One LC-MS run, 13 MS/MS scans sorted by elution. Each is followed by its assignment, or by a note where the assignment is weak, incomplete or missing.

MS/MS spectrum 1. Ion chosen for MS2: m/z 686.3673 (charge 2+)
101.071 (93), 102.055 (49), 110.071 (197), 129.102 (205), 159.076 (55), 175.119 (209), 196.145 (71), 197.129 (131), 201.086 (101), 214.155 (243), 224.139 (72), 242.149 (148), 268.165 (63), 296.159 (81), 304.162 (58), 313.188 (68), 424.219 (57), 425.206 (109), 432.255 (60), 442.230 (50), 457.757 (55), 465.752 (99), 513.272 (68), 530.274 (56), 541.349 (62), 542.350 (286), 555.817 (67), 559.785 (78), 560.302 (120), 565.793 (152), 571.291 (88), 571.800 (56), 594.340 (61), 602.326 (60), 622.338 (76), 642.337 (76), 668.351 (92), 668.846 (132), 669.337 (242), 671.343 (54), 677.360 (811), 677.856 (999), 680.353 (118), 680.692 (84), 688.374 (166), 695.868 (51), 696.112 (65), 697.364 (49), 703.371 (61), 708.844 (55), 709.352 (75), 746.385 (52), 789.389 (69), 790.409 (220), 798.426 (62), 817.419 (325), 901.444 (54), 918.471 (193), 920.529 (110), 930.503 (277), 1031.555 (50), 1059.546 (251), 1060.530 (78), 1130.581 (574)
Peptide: QLAELEQQKER
Confidence: 99%
Backbone bonds with an ion: 9 of 10 | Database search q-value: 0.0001 | Order not shown by the fragments: none
Peak identities:
m/z 677.856: prec-NH3++
m/z 677.360: prec-H2O++
m/z 1130.581: y9
m/z 817.419: y6
m/z 930.503: y7
m/z 1059.546: y8
m/z 214.155: a2
m/z 175.119: y1
m/z 688.374: y5
m/z 565.793: y9++
m/z 242.149: b2
m/z 425.206: b4-NH3
m/z 201.086: int AE
m/z 465.752: y7++
m/z 101.071: a1
m/z 296.159: b3-NH3
m/z 622.338: y10++
m/z 224.139: b2-H2O
m/z 313.188: b3
m/z 432.255: y3
m/z 304.162: y2
m/z 424.219: b4-H2O
m/z 530.274: y8++
m/z 671.343: y5-NH3
m/z 442.230: b4
m/z 102.055: Imm-E

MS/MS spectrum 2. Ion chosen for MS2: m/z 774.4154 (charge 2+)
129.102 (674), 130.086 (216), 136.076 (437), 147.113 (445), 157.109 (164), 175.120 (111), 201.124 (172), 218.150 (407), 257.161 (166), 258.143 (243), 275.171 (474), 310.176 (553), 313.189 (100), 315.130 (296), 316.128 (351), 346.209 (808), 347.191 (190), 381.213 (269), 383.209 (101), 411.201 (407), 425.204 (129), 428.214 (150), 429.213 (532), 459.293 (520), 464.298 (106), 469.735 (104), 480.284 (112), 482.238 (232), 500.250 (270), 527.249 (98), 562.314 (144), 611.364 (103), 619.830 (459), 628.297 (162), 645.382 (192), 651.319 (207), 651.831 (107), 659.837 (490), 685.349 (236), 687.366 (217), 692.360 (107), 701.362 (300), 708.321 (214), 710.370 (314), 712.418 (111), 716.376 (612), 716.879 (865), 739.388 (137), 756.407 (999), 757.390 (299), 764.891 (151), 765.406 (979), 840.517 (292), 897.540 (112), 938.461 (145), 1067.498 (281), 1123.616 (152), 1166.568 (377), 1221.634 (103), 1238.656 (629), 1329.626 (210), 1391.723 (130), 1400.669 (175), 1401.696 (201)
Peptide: RPPIFTKGPEDYK
Confidence: 99%
Backbone bonds with an ion: 9 of 12 | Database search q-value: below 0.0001 | Order not shown by the fragments: P2-I4, P9-E10
Peak identities:
m/z 765.406: prec-H2O++
m/z 129.102: y1-H2O
m/z 1238.656: b11
m/z 310.176: y2
m/z 619.830: b11++
m/z 147.113: y1
m/z 136.076: Imm-Y
m/z 701.362: b12++
m/z 840.517: b7
m/z 1067.498: y9-NH3
m/z 687.366: y12-H2O++
m/z 130.086: y1-NH3
m/z 708.321: y6
m/z 1123.616: b10
m/z 562.314: b10++
m/z 1391.723: y12
m/z 425.204: y3
m/z 897.540: b8
m/z 712.418: b6
m/z 692.360: b12-H2O++
m/z 464.298: b4
m/z 611.364: b5
m/z 1221.634: b11-NH3
Further peaks fit a co-eluting peptide: DLPPRTEEEVYAK (2+), giving y2 218.150, y3 381.213, y4 480.284, b8 938.461, b10 1166.568, b11 1329.626, b12 1400.669

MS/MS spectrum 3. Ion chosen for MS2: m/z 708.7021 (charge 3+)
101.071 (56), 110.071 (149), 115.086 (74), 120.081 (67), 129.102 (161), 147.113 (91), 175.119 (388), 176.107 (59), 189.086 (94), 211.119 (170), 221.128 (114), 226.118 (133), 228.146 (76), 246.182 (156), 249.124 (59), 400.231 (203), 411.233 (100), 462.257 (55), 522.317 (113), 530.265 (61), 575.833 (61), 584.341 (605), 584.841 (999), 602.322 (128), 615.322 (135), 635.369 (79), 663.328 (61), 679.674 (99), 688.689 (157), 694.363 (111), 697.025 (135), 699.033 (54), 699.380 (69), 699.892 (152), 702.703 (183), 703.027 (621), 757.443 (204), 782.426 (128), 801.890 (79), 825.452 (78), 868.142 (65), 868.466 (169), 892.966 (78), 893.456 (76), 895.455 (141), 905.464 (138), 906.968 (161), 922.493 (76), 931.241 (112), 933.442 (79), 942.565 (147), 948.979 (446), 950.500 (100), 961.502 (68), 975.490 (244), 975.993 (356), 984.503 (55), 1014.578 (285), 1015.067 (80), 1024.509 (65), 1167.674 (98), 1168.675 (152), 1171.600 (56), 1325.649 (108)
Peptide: ARSGGTIRPGFEGGQMPLHR
Confidence: 90%
Backbone bonds with an ion: 9 of 19 | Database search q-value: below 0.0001 | Order not shown by the fragments: A1-R2, G4-T6, I7-R8, P9-F11, G13-M16, P17-L18
Peak identities:
m/z 703.027: prec-NH3+++
m/z 948.979: y18++
m/z 175.119: y1
m/z 975.993: b19++ isotope
m/z 975.490: b19++
m/z 400.231: b8++
m/z 702.703: prec-H2O+++
m/z 211.119: b2-NH3
m/z 906.968: b18++
m/z 110.071: Imm-H
m/z 895.455: y8
m/z 905.464: y17++
m/z 615.322: b12++
m/z 782.426: b8-NH3
m/z 522.317: y4
m/z 1325.649: y12
m/z 801.890: b16++
m/z 228.146: b2
m/z 120.081: Imm-F
m/z 1024.509: y9
m/z 530.265: b6
m/z 663.328: y12++
m/z 101.071: Imm-Q

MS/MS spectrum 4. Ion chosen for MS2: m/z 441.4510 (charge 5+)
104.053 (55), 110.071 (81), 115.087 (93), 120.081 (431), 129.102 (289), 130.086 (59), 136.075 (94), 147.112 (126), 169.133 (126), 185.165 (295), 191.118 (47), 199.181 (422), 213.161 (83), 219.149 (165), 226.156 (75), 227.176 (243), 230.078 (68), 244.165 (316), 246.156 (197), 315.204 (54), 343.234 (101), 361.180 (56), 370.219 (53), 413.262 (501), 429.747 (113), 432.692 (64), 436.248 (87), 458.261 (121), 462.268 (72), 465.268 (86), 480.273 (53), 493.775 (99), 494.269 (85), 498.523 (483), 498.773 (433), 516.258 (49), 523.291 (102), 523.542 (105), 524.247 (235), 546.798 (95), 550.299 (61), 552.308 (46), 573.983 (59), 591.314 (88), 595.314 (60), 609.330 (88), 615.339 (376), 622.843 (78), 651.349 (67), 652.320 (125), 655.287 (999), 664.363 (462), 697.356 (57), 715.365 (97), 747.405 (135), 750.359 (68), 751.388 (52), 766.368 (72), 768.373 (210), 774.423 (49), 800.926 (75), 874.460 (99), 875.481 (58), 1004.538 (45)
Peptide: IVFADRGKVNVEKGVEFAPK
Confidence: 99%
Backbone bonds with an ion: 11 of 19 | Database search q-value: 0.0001 | Order not shown by the fragments: I1-V2, A4-V9, E12-K13, G14-V15
Peak identities:
m/z 664.363: y18+++
m/z 120.081: Imm-F
m/z 615.339: y17+++
m/z 244.165: y2
m/z 185.165: a2
m/z 129.102: y1-H2O
m/z 747.405: y7
m/z 147.112: y1
m/z 609.330: y11++
m/z 591.314: y5
m/z 213.161: b2
m/z 226.156: y2-H2O
m/z 462.268: y4
m/z 130.086: y1-NH3
m/z 315.204: y3
m/z 552.308: y10++
m/z 1004.538: y9

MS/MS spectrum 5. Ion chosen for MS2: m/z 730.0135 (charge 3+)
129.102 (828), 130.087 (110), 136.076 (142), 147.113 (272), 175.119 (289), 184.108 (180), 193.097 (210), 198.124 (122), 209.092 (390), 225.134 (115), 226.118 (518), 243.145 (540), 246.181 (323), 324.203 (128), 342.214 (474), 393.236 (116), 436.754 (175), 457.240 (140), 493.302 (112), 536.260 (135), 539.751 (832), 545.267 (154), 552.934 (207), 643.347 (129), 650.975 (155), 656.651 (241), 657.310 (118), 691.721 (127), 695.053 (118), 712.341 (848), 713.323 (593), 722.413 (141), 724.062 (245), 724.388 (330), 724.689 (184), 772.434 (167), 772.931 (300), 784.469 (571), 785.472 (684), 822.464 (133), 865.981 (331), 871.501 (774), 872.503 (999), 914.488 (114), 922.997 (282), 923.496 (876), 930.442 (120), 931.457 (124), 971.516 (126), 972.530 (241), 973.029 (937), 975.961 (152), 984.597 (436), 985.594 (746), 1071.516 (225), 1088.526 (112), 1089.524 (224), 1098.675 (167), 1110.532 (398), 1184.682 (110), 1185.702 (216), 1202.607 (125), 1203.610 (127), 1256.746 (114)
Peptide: GYPVDRLHGDMPQMMRER
Confidence: 60%
Peak identities:
m/z 539.751: y8++
m/z 1110.532: b10
m/z 175.119: y1
m/z 656.651: y16+++
m/z 193.097: a2
m/z 975.961: y16-NH3++
m/z 136.076: Imm-Y
m/z 930.442: y7-NH3
Further peaks fit a co-eluting peptide: NKVDSVTGEASIISPGRVEVK (3+), giving y1 147.113, b2 243.145, y2 246.181, b3 342.214, b4 457.240, y7 784.469, y8 871.501, b11 1088.526

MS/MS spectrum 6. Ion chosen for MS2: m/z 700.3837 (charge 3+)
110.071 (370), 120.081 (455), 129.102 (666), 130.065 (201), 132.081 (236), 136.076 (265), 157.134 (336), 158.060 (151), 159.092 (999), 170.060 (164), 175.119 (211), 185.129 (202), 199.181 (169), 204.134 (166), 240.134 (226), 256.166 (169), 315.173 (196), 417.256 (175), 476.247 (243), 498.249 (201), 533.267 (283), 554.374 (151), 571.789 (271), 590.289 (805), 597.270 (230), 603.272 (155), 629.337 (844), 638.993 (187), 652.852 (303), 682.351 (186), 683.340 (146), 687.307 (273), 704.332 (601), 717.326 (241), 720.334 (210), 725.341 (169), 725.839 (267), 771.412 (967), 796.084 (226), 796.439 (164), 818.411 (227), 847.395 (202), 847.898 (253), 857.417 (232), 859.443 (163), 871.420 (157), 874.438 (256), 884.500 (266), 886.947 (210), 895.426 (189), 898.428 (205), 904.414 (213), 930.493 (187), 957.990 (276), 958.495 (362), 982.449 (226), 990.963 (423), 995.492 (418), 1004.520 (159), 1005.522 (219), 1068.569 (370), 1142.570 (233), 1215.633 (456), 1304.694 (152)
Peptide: KALAQLQEEGFIAAPDKNR
Confidence: 90%
Backbone bonds with an ion: 6 of 18 | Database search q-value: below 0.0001 | Order not shown by the fragments: K1-G10, P15-D16, K17-N18
Peak identities:
m/z 771.412: y7
m/z 629.337: y5
m/z 1215.633: b11
m/z 120.081: Imm-F
m/z 1068.569: b10
m/z 884.500: y8
m/z 240.134: int AAP
m/z 175.119: y1
m/z 315.173: y5++
m/z 417.256: y3
m/z 256.166: int ALA

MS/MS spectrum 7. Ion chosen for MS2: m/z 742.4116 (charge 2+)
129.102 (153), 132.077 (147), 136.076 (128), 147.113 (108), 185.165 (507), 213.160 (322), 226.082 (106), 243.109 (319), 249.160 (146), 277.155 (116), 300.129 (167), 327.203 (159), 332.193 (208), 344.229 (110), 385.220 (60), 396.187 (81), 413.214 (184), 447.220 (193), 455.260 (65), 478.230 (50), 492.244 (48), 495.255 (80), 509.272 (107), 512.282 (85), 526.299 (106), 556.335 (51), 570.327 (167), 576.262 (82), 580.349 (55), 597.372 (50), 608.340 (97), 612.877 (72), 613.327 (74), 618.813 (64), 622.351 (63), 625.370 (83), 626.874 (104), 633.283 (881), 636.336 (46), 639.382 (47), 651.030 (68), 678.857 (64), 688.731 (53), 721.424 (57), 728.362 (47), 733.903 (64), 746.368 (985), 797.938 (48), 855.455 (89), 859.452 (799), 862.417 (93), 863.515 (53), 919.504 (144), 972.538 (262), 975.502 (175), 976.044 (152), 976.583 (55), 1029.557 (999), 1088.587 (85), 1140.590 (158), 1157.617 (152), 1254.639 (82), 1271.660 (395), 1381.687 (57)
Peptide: LVNQGLILGEDGQK
Confidence: 99%
Backbone bonds with an ion: 11 of 13 | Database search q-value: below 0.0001 | Order not shown by the fragments: L1-V2, G12-Q13
Peak identities:
m/z 1029.557: y10
m/z 746.368: y7
m/z 633.283: y6
m/z 859.452: y8
m/z 185.165: a2
m/z 1271.660: y12
m/z 213.160: b2
m/z 243.109: int NQ
m/z 972.538: y9
m/z 332.193: y3
m/z 447.220: y4
m/z 413.214: int NQGL
m/z 300.129: int NQG
m/z 327.203: b3
m/z 1140.590: y11-NH3
m/z 129.102: y1-H2O
m/z 1157.617: y11
m/z 147.113: y1
m/z 608.340: b6-NH3
m/z 512.282: b5
m/z 625.370: b6
m/z 1254.639: y12-NH3
m/z 576.262: y5
m/z 495.255: b5-NH3
m/z 455.260: b4
m/z 733.903: prec-NH3++
m/z 721.424: b7-NH3
m/z 597.372: a6
m/z 728.362: y7-H2O
m/z 636.336: y12++

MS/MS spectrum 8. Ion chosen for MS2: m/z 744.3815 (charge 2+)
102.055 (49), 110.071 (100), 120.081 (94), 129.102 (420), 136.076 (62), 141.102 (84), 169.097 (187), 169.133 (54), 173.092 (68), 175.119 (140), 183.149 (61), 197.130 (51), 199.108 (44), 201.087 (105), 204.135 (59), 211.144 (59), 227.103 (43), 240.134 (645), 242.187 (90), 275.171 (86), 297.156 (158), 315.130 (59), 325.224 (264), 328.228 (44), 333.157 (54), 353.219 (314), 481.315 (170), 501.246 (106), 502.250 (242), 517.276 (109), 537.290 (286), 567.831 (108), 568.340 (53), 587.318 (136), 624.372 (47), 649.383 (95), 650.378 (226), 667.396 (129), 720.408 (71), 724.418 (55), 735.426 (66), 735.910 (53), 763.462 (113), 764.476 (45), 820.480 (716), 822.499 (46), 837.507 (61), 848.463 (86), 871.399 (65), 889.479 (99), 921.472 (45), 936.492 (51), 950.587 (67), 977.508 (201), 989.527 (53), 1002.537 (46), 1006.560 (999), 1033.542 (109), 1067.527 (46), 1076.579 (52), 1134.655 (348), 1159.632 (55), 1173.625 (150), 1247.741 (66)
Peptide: AENPVEQFNAIAGK
Confidence: 90%
Backbone bonds with an ion: 8 of 13 | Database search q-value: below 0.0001 | Order not shown by the fragments: A1-E2, F8-I11, G13-K14
Peak identities:
m/z 129.102: y1-H2O
m/z 977.508: y9
m/z 1173.625: y11
m/z 587.318: y11++
m/z 201.087: b2
m/z 120.081: Imm-F
m/z 275.171: y3
m/z 848.463: y8
m/z 720.408: y7
m/z 173.092: a2
m/z 204.135: y2
m/z 315.130: b3
m/z 1076.579: y10
m/z 102.055: Imm-E

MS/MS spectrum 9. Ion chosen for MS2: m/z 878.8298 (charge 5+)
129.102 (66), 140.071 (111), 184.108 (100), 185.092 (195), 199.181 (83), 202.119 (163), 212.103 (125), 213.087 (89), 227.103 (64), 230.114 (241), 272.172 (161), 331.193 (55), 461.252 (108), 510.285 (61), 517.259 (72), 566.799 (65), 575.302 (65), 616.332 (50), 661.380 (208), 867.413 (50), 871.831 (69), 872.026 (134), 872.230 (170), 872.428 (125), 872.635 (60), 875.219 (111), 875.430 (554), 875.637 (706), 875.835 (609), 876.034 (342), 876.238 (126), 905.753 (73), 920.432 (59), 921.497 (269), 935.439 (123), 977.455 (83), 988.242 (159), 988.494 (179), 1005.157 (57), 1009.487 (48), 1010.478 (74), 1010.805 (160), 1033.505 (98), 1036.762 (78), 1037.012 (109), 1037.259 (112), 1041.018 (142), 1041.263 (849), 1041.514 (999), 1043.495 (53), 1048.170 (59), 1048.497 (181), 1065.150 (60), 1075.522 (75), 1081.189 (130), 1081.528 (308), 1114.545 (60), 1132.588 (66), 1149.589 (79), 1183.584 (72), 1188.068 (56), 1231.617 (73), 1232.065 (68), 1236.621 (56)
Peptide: QTPDQRPNIVVIVTDDHSYQTLGTCEKDSPMPYPNFRK
Confidence: 90%
Backbone bonds with an ion: 11 of 37 | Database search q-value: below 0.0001 | Order not shown by the fragments: Q1-T2, P3-V10, T14-S18, Y19-L22, G23-D28, P30-M31, P32-Y33, P34-K38
Peak identities:
m/z 875.637: prec-NH3^5 isotope
m/z 875.835: prec-NH3^5 2nd isotope
m/z 875.430: prec-NH3^5
m/z 876.034: prec-NH3^5 3rd isotope
m/z 1081.528: b19-NH3++
m/z 921.497: y7
m/z 230.114: b2
m/z 661.380: y5
m/z 1048.497: y27+++ isotope
m/z 202.119: a2
m/z 1010.805: y26+++ isotope
m/z 1081.189: b29+++
m/z 212.103: b2-H2O
m/z 935.439: y16++
m/z 461.252: y7++
m/z 1033.505: b9-NH3
m/z 213.087: b2-NH3
m/z 977.455: y25+++
m/z 1010.478: y26+++
m/z 517.259: b9-NH3++
m/z 1132.588: b10-NH3
m/z 129.102: y1-H2O
m/z 575.302: b10++
m/z 566.799: b10-NH3++
m/z 1048.170: y27+++
m/z 920.432: b8-NH3
m/z 1236.621: y10
m/z 1188.068: y20++
m/z 331.193: y5++
m/z 616.332: b11-NH3++

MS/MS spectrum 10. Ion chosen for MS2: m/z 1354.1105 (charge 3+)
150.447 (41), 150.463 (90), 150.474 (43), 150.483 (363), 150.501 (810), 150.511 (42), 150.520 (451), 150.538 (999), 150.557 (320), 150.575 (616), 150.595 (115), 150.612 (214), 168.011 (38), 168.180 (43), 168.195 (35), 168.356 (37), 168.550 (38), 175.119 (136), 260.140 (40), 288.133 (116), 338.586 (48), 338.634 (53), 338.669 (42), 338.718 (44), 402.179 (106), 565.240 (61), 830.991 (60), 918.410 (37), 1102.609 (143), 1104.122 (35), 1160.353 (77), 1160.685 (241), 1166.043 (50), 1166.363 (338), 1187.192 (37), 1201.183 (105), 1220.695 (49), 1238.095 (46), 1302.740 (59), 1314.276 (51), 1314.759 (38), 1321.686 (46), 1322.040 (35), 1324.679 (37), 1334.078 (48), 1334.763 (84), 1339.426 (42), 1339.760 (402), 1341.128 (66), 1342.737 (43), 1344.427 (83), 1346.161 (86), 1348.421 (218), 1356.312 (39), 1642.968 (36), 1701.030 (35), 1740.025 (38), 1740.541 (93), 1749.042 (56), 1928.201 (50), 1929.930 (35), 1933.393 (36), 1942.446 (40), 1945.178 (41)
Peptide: TWNYPPPPVIIRPQPPPPRPVPPSPIPLPVKPSLYR
Confidence: 60%
Peak identities:
m/z 1348.421: prec-NH3+++
m/z 1102.609: b19++
m/z 175.119: y1
m/z 288.133: b2
m/z 402.179: b3
m/z 1740.541: y32-NH3++ isotope
m/z 565.240: b4
m/z 830.991: y15++
m/z 260.140: a2
m/z 1740.025: y32-NH3++
m/z 1642.968: y15-H2O

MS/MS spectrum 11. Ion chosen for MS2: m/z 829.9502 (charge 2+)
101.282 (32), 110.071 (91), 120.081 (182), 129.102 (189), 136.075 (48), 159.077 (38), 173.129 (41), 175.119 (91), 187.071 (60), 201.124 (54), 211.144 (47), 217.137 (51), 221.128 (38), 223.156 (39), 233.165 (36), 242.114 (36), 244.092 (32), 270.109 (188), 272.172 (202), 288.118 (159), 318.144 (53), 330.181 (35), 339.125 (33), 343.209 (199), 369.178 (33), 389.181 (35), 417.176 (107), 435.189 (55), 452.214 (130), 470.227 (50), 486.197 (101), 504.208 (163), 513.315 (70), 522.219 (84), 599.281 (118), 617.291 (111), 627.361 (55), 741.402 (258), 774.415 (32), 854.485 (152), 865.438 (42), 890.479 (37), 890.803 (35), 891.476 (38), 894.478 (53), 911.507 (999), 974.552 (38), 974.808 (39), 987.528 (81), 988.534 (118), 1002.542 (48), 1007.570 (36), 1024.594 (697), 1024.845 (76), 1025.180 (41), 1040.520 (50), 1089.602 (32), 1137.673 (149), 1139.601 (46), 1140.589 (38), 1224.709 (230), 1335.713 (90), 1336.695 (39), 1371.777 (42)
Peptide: DATFSILGLNNGIAPR
Confidence: 99%
Backbone bonds with an ion: 13 of 15 | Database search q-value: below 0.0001 | Order not shown by the fragments: D1-A2, G12-I13
Peak identities:
m/z 911.507: y9
m/z 1024.594: y10
m/z 741.402: y7
m/z 1224.709: y12
m/z 272.172: y2
m/z 343.209: y3
m/z 270.109: b3-H2O
m/z 120.081: Imm-F
m/z 504.208: b5-H2O
m/z 288.118: b3
m/z 854.485: y8
m/z 1137.673: y11
m/z 617.291: b6-H2O
m/z 417.176: b4-H2O
m/z 175.119: y1
m/z 522.219: b5
m/z 513.315: y5
m/z 187.071: b2
m/z 627.361: y6
m/z 435.189: b4
m/z 201.124: int SI
m/z 894.478: y9-NH3
m/z 1371.777: y13
m/z 173.129: int SI-CO
m/z 159.077: a2
m/z 1007.570: y10-NH3

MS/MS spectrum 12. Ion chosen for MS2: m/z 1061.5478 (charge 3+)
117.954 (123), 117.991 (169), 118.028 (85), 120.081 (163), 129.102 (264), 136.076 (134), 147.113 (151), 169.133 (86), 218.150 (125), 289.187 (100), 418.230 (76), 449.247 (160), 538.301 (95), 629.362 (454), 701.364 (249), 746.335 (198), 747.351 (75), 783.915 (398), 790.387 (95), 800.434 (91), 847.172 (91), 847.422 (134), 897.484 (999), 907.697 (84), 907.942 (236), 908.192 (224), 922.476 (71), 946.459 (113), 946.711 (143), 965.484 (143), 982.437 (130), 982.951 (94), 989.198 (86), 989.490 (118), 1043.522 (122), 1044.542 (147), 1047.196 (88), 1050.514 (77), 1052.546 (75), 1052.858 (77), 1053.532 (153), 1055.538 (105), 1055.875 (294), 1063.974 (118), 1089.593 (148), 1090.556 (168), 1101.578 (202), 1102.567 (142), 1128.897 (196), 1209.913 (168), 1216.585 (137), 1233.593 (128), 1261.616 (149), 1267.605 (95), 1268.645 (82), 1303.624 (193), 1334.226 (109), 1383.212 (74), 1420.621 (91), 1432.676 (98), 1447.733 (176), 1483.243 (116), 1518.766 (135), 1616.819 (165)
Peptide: AVYEALGWDVRQIDGHDIRAIESAVEAAK
Confidence: 90%
Backbone bonds with an ion: 8 of 28 | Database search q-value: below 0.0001 | Order not shown by the fragments: A1-L6, G7-D9, V10-D14, G15-D17, I18-V25
Peak identities:
m/z 629.362: y12++
m/z 783.915: y15++
m/z 1055.875: prec-NH3+++
m/z 129.102: y1-H2O
m/z 1447.733: b26++
m/z 1616.819: b14
m/z 147.113: y1
m/z 1089.593: y20++
m/z 1518.766: b28++
m/z 136.076: Imm-Y
m/z 218.150: y2
m/z 1483.243: b27++
m/z 1055.538: prec-H2O+++
m/z 289.187: y3
m/z 1268.645: y23++
m/z 418.230: y4
m/z 1383.212: b25++

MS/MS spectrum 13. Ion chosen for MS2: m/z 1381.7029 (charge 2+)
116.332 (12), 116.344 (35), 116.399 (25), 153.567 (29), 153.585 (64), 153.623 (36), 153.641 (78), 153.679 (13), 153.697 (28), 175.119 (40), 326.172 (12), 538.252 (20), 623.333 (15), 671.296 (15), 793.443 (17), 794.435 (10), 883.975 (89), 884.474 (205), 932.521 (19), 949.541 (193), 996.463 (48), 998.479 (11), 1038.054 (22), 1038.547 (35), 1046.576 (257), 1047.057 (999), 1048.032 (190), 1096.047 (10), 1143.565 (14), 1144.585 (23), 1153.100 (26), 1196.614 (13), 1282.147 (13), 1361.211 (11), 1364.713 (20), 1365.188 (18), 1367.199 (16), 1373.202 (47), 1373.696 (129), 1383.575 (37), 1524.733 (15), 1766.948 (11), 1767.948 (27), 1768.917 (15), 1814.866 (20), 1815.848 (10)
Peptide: SLGNSPDPLDLIANYGADGLRFGLMR
Confidence: 60%
Peak identities:
m/z 949.541: y8
m/z 883.975: y16++
m/z 996.463: b10
m/z 175.119: y1
m/z 538.252: int PDPLD
m/z 932.521: y8-NH3
m/z 623.333: y5
m/z 671.296: b7
m/z 326.172: int DPL
m/z 1766.948: y16

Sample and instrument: The sample under study is from Akkermansia muciniphila ATCC BAA-835. Sample conditions: strain: MucT (ATCC BAA-835); material: cells; medium: basal medium; treatment: vehicle control; time: 12 h. The enzyme used for digestion was trypsin. Spectra were recorded on Orbitrap Exploris 480 using HCD fragmentation.